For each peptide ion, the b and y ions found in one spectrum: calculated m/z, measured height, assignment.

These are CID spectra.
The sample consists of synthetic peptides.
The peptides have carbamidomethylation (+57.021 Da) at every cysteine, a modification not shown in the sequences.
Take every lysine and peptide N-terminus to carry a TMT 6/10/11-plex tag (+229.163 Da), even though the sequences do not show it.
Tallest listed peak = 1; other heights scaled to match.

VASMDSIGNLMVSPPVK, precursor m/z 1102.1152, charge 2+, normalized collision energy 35
Mz 329.239 Int 0.02 b(1)
Mz 376.276 Int 0.17 y(1)
Mz 400.276 Int 0.04 b(2)
Mz 475.344 Int 0.04 y(2)
Mz 487.308 Int 0.05 b(3)
Mz 572.397 Int 0.17 y(3)
Mz 607.362 Int 0.01 y(9)++
Mz 618.348 Int 0.05 b(4)
Mz 635.873 Int 0.02 y(10)++
Mz 669.450 Int 1.00 y(4)
Mz 733.375 Int 0.41 b(5)
Mz 756.482 Int 0.47 y(5)
Mz 793.445 Int 0.01 y(13)++
Mz 820.407 Int 0.16 b(6)
Mz 855.550 Int 0.12 y(6)
Mz 858.965 Int 0.01 y(14)++
Mz 902.481 Int 0.01 y(15)++
Mz 933.491 Int 0.15 b(7)
Mz 986.591 Int 0.16 y(7)
Mz 990.513 Int 0.08 b(8)
Mz 1104.556 Int 0.05 b(9)
Mz 1213.718 Int 0.04 y(9)
Mz 1217.640 Int 0.22 b(10)
Mz 1270.739 Int 0.18 y(10)
Mz 1348.680 Int 0.20 b(11)
Mz 1383.823 Int 0.03 y(11)
Mz 1447.749 Int 0.25 b(12)
Mz 1470.855 Int 0.17 y(12)
Mz 1534.781 Int 0.28 b(13)
Mz 1585.882 Int 0.03 y(13)
Mz 1803.955 Int 0.01 y(15)
Mz 1827.955 Int 0.03 b(16)
Mz 1874.992 Int 0.02 y(16)

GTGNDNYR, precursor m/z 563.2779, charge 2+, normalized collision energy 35
Mz 175.119 Int 0.11 y(1)
Mz 287.192 Int 0.06 b(1)
Mz 338.182 Int 0.07 y(2)
Mz 341.151 Int 0.04 y(5)++
Mz 369.662 Int 0.06 y(6)++
Mz 388.239 Int 0.13 b(2)
Mz 445.261 Int 0.07 b(3)
Mz 452.225 Int 0.87 y(3)
Mz 559.304 Int 0.03 b(4)
Mz 674.331 Int 1.00 b(5)
Mz 681.295 Int 0.01 y(5)
Mz 738.317 Int 0.10 y(6)
Mz 788.374 Int 0.18 b(6)
Mz 839.364 Int 0.06 y(7)
Mz 951.437 Int 0.13 b(7)

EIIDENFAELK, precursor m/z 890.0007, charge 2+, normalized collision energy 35
Mz 359.213 Int 0.38 b(1)
Mz 376.276 Int 0.29 y(1)
Mz 472.297 Int 0.40 b(2)
Mz 489.360 Int 0.38 y(2)
Mz 540.300 Int 0.01 y(7)++
Mz 585.381 Int 0.21 b(3)
Mz 597.814 Int 0.02 y(8)++
Mz 618.402 Int 0.21 y(3)
Mz 654.356 Int 0.02 y(9)++
Mz 689.440 Int 0.21 y(4)
Mz 700.408 Int 1.00 b(4)
Mz 829.450 Int 0.19 b(5)
Mz 836.508 Int 0.25 y(5)
Mz 943.493 Int 0.19 b(6)
Mz 950.551 Int 0.20 y(6)
Mz 1079.593 Int 0.67 y(7)
Mz 1090.562 Int 0.14 b(7)
Mz 1161.599 Int 0.12 b(8)
Mz 1194.620 Int 0.33 y(8)
Mz 1290.641 Int 0.34 b(9)
Mz 1307.704 Int 0.32 y(9)
Mz 1403.726 Int 0.16 b(10)
Mz 1420.788 Int 0.16 y(10)

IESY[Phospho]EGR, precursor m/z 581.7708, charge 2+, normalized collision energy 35
Mz 175.119 Int 0.16 y(1)
Mz 232.140 Int 0.45 y(2)
Mz 302.610 Int 0.02 y(4)++
Mz 343.254 Int 0.33 b(1)
Mz 346.126 Int 0.04 y(5)++
Mz 361.183 Int 0.07 y(3)
Mz 410.647 Int 0.06 y(6)++
Mz 472.297 Int 0.33 b(2)
Mz 559.329 Int 1.00 b(3)
Mz 604.213 Int 0.06 y(4)
Mz 691.245 Int 0.30 y(5)
Mz 802.359 Int 0.49 b(4)
Mz 820.287 Int 0.68 y(6)
Mz 931.401 Int 0.65 b(5)
Mz 988.423 Int 0.35 b(6)

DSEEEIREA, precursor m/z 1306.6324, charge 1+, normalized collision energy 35
Mz 488.283 Int 0.10 y(4)
Mz 561.272 Int 0.03 b(3)
Mz 617.325 Int 0.05 y(5)
Mz 690.314 Int 0.05 b(4)
Mz 746.368 Int 0.11 y(6)
Mz 819.357 Int 0.12 b(5)
Mz 875.411 Int 0.01 y(7)
Mz 932.441 Int 0.08 b(6)
Mz 962.443 Int 1.00 y(8)
Mz 1088.542 Int 0.08 b(7)
Mz 1217.585 Int 0.08 b(8)

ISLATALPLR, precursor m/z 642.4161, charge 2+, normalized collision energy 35
Mz 288.203 Int 0.03 y(2)
Mz 343.254 Int 0.28 b(1)
Mz 371.235 Int 0.01 y(7)++
Mz 385.256 Int 0.13 y(3)
Mz 427.777 Int 0.03 y(8)++
Mz 430.286 Int 0.17 b(2)
Mz 471.293 Int 0.04 y(9)++
Mz 498.340 Int 0.09 y(4)
Mz 543.370 Int 0.25 b(3)
Mz 569.377 Int 0.10 y(5)
Mz 614.407 Int 1.00 b(4)
Mz 670.425 Int 0.14 y(6)
Mz 715.455 Int 0.13 b(5)
Mz 741.462 Int 0.19 y(7)
Mz 786.492 Int 0.32 b(6)
Mz 854.546 Int 0.14 y(8)
Mz 899.576 Int 0.55 b(7)
Mz 941.578 Int 0.62 y(9)
Mz 996.629 Int 0.02 b(8)
Mz 1109.713 Int 0.09 b(9)

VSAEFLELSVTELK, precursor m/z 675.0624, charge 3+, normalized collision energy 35
Mz 376.276 Int 0.98 y(1)
Mz 489.360 Int 1.00 y(2)
Mz 574.342 Int 0.03 y(8)++
Mz 616.350 Int 0.03 b(4)
Mz 618.402 Int 0.29 y(3)
Mz 630.884 Int 0.09 y(9)++
Mz 704.418 Int 0.07 y(10)++
Mz 719.450 Int 0.60 y(4)
Mz 763.419 Int 0.03 b(5)
Mz 768.940 Int 0.09 y(11)++
Mz 818.518 Int 0.07 y(5)
Mz 847.974 Int 0.03 y(13)++
Mz 876.503 Int 0.05 b(6)
Mz 905.551 Int 0.03 y(6)
Mz 1005.545 Int 0.09 b(7)
Mz 1118.630 Int 0.05 b(8)
Mz 1205.661 Int 0.02 b(9)
Mz 1304.730 Int 0.02 b(10)

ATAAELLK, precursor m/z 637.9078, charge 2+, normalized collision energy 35
Mz 301.207 Int 0.48 b(1)
Mz 376.276 Int 1.00 y(1)
Mz 401.765 Int 0.04 y(5)++
Mz 402.255 Int 0.34 b(2)
Mz 473.292 Int 0.46 b(3)
Mz 489.360 Int 0.70 y(2)
Mz 544.329 Int 0.56 b(4)
Mz 602.444 Int 0.87 y(3)
Mz 673.372 Int 0.96 b(5)
Mz 731.486 Int 0.59 y(4)
Mz 786.456 Int 0.80 b(6)
Mz 802.524 Int 0.64 y(5)
Mz 873.561 Int 0.48 y(6)
Mz 899.540 Int 0.81 b(7)
Mz 974.608 Int 0.81 y(7)

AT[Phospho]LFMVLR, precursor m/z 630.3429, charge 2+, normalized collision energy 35
Mz 288.203 Int 0.06 y(2)
Mz 301.207 Int 0.03 b(1)
Mz 387.271 Int 0.09 y(3)
Mz 482.221 Int 0.14 b(2)
Mz 518.312 Int 0.17 y(4)
Mz 595.305 Int 0.03 b(3)
Mz 665.380 Int 0.16 y(5)
Mz 742.374 Int 0.09 b(4)
Mz 778.464 Int 1.00 y(6)
Mz 873.414 Int 0.10 b(5)
Mz 972.483 Int 0.12 b(6)
Mz 1085.567 Int 0.08 b(7)

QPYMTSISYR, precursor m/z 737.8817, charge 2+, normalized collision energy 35
Mz 358.229 Int 0.46 b(1)
Mz 425.214 Int 0.02 y(3)
Mz 455.282 Int 0.01 b(2)
Mz 538.298 Int 0.02 y(4)
Mz 559.271 Int 0.01 y(9)++
Mz 618.345 Int 0.07 b(3)
Mz 625.330 Int 0.04 y(5)
Mz 726.378 Int 0.05 y(6)
Mz 749.385 Int 0.04 b(4)
Mz 850.433 Int 0.05 b(5)
Mz 857.419 Int 0.05 y(7)
Mz 937.465 Int 0.06 b(6)
Mz 1020.482 Int 0.03 y(8)
Mz 1050.549 Int 0.07 b(7)
Mz 1117.535 Int 1.00 y(9)
Mz 1137.581 Int 0.05 b(8)
Mz 1300.645 Int 0.04 b(9)

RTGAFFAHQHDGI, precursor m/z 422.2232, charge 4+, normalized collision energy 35
Mz 132.102 Int 0.01 y(1)
Mz 189.123 Int 0.03 y(2)
Mz 304.150 Int 0.01 y(3)
Mz 353.667 Int 0.04 y(6)++
Mz 357.838 Int 0.03 y(9)+++
Mz 373.208 Int 0.07 b(8)+++
Mz 381.727 Int 0.05 b(5)++
Mz 386.271 Int 0.01 b(1)
Mz 389.186 Int 0.53 y(7)++
Mz 400.525 Int 0.01 y(11)+++
Mz 415.895 Int 0.02 b(9)+++
Mz 441.209 Int 0.03 y(4)
Mz 455.261 Int 0.15 b(6)++
Mz 461.581 Int 0.17 b(10)+++
Mz 490.779 Int 0.29 b(7)++
Mz 499.923 Int 0.42 b(11)+++
Mz 518.930 Int 1.00 b(12)+++
Mz 536.254 Int 0.01 y(9)++
Mz 559.309 Int 0.06 b(8)++
Mz 569.268 Int 0.02 y(5)
Mz 615.378 Int 0.02 b(4)
Mz 623.338 Int 0.09 b(9)++
Mz 706.327 Int 0.01 y(6)

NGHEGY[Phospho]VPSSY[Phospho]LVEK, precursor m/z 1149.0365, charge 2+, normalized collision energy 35
Mz 344.213 Int 0.03 b(1)
Mz 376.276 Int 0.31 y(1)
Mz 401.235 Int 0.08 b(2)
Mz 505.318 Int 0.15 y(2)
Mz 538.294 Int 0.13 b(3)
Mz 604.387 Int 0.11 y(3)
Mz 625.774 Int 0.02 b(9)++
Mz 665.846 Int 0.01 y(9)++
Mz 667.336 Int 0.29 b(4)
Mz 669.290 Int 0.01 b(10)++
Mz 717.471 Int 0.14 y(4)
Mz 724.358 Int 0.05 b(5)
Mz 787.361 Int 0.01 y(10)++
Mz 847.347 Int 0.06 b(12)++
Mz 880.393 Int 0.06 y(12)++
Mz 948.923 Int 0.09 y(13)++
Mz 960.500 Int 0.13 y(5)
Mz 961.402 Int 0.04 b(14)++
Mz 967.387 Int 0.26 b(6)
Mz 977.434 Int 0.05 y(14)++
Mz 1047.532 Int 0.18 y(6)
Mz 1066.456 Int 1.00 b(7)
Mz 1134.565 Int 0.12 y(7)
Mz 1163.508 Int 0.01 b(8)
Mz 1231.617 Int 0.95 y(8)
Mz 1250.540 Int 0.06 b(9)
Mz 1330.686 Int 0.14 y(9)
Mz 1573.715 Int 0.03 y(10)
Mz 1580.602 Int 0.03 b(11)
Mz 1630.737 Int 0.18 y(11)
Mz 1693.686 Int 0.08 b(12)
Mz 1792.755 Int 0.09 b(13)
Mz 1896.838 Int 0.02 y(13)
Mz 1921.797 Int 0.16 b(14)
Mz 1953.860 Int 0.07 y(14)